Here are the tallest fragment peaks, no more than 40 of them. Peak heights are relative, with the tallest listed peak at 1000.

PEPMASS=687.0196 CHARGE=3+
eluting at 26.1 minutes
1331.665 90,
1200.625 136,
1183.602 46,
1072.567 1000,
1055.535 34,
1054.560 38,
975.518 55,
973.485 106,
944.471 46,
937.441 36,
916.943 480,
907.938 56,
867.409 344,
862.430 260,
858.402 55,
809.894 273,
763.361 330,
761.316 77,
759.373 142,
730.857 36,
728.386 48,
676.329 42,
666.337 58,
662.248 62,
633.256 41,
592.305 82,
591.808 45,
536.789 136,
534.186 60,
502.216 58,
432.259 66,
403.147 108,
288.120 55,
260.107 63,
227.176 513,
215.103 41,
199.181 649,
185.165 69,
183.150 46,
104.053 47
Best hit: ILVDTGEMQPIVSEDREK
Confidence in the match: very strong, 99%
Modifications: none
Chemical formula: C87H147N23O32S
Precursor error: +3.2 ppm
Bond coverage: 14 of 17
Source protein: Metallo-beta-lactamase family protein (DVU_2310, Q729P0)
Fragment assignments: 1072.567 y9; 199.181 a2; 227.176 b2; 916.943 y16^2; 867.409 y15^2; 763.361 y6; 809.894 y14^2; 862.430 y7; 759.373 y13^2; 536.789 y9^2; 1200.625 y10; 403.147 DTGE internal; 973.485 y17^2; 1331.665 y11; 592.305 y10-NH3^2; 432.259 y3; 260.107 MQ internal; 666.337 y11^2; 907.938 y16-H2O^2; 858.402 y15-H2O^2; 288.120 TGE internal; 975.518 y8; 728.386 b7; 104.053 Imm-M; 1183.602 y10-NH3; 591.808 y10-H2O^2; 676.329 y5; 215.103 VD internal; 1054.560 y9-H2O; 730.857 y12^2; 1055.535 y9-NH3

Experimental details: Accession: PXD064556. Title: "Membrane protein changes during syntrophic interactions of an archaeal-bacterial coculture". Organisms in this study: Nitratidesulfovibrio vulgaris str. Hildenborough and Methanococcus maripaludis S2. Experimental condition: material: whole cells; medium: CCMA medium, anaerobic, 37 °C; time: stationary phase. Proteins were subjected to digestion with trypsin. Instrument: Orbitrap Exploris 480 (fragmentation by HCD).